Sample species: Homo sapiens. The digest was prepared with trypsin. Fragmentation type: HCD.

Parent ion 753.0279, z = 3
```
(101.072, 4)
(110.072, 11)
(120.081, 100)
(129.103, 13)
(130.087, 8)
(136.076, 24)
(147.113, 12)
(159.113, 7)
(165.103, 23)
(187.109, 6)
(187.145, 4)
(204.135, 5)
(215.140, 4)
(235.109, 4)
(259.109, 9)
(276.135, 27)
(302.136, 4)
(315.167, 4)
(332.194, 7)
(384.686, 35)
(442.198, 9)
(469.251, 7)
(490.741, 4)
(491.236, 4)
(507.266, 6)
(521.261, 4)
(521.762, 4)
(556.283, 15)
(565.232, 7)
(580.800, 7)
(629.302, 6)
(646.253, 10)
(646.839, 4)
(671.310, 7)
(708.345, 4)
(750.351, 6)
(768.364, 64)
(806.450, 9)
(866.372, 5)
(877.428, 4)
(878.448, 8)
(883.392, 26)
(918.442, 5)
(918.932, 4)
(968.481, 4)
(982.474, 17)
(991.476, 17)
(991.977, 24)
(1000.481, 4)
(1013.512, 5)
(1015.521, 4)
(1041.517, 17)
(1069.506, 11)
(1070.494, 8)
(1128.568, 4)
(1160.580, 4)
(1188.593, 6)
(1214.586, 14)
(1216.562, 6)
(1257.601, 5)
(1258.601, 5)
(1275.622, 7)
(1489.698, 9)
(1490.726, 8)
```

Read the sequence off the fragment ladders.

Precursor record: m/z 753.0279 | charge 3+ | neutral mass 2256.062 Da.

Series: y; read from: C-terminus; start: water plus a proton (19.018):
y1 147.113: +128.095 = K
y2 204.135: +57.022 = G
y3 332.194: +128.059 = Q
y4 469.251: +137.057 = H
y5 556.283: +87.032 = S
y6 671.310: +115.027 = D
y7 768.364: +97.054 = P
y8 883.392: +115.028 = D
y? 1216.562: +333.170 = a gap (residues unknown)
End of the y ladder to MH+: 1040.51 = a gap (residues unknown)

In the b series, reading runs from the N-terminus and begins at a proton (1.007):
b2 276.135: +275.128 = a gap that may be F + Q, or K + M(+15.99) (this step gives no order)
b? 708.345: +432.210 = a gap (residues unknown)
b? 878.448: +170.103 = a gap that may be A + V, or G + L/I (this step gives no order)
b? 1041.517: +163.069 = Y
b? 1188.593: +147.076 = F
b? 1275.622: +87.029 = S
b? 1489.698: +214.076 = a gap that may be D + V (this step gives no order)

Between the cleavages of b 1275.622 and y 883.392, by the precursor mass: 99.06 = V

These steps get as far as {275.128}{432.210}{170.103}YFSVDPDSHQGK, leaving the gaps open.

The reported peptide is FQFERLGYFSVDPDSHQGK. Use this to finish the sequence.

FQ weighs 275.127, for the gap of 275.128.
FER weighs 432.212, for the gap of 432.210.
LG weighs 170.106, for the gap of 170.103.
The peptide's calculated mass is 2256.060 Da.

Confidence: firm
Assignments: 101.072 [immonium Q], 110.072 [immonium H], 120.081 [immonium F], 129.103 [y1-H2O], 130.087 [y1-NH3], 136.076 [immonium Y], 147.113 [y1], 187.109 [y2-NH3], 204.135 [y2], 235.109 [internal FS], 259.109 [b2-NH3], 276.135 [b2], 302.136 [internal SVD], 315.167 [y3-NH3], 332.194 [y3], 384.686 [y7 2+], 442.198 [y8 2+], 469.251 [y4], 521.261 [b8 2+], 521.762 [b8 2+ isotope], 556.283 [y5], 629.302 [b10-H2O 2+], 671.310 [y6], 708.345 [b5], 750.351 [y7-H2O], 768.364 [y7], 866.372 [y8-NH3], 878.448 [b7], 883.392 [y8], 991.476 [y17 2+], 991.977 [y17 2+ isotope], 1041.517 [b8], 1188.593 [b9], 1216.562 [y11], 1257.601 [b10-H2O], 1258.601 [b10-NH3], 1275.622 [b10], 1489.698 [b12]